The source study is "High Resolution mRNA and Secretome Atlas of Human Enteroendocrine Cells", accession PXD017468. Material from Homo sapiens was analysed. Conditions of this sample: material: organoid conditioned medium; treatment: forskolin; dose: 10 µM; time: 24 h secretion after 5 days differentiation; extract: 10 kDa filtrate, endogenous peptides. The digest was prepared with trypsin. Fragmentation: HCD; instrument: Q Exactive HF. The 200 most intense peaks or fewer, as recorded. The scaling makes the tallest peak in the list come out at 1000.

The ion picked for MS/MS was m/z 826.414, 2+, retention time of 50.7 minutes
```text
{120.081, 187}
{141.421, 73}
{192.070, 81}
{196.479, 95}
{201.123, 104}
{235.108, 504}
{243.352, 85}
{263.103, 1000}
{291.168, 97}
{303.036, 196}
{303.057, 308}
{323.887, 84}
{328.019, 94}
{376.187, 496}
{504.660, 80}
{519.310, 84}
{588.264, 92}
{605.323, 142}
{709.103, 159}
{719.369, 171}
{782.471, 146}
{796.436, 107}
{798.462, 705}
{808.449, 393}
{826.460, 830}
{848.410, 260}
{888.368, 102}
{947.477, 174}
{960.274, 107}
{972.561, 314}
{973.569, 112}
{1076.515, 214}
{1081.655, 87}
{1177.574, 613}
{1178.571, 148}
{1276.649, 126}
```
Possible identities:
  DFLVTEVENGGSLGSK 99%
Chemical formula: C71H114N18O27
Theoretical neutral mass: 1650.8101 Da
Explained intensity: 49%
Backbone bonds with an ion: 9 of 15
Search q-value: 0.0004
Neutral mass: 1650.813 Da
Cleavage: one end was not made by the enzyme
Stretches of unproven order: D1-F2, G10-L13, G14-K16
Marked peaks:
Imm-F	120.08
int. VT	201.12
a2	235.11
b2	263.10
y3	291.17
b3	376.19
y7	605.32
y8	719.37
y9	848.41
y10	947.48
y11	1076.52
y12	1177.57
y12 13C	1178.57
y13	1276.65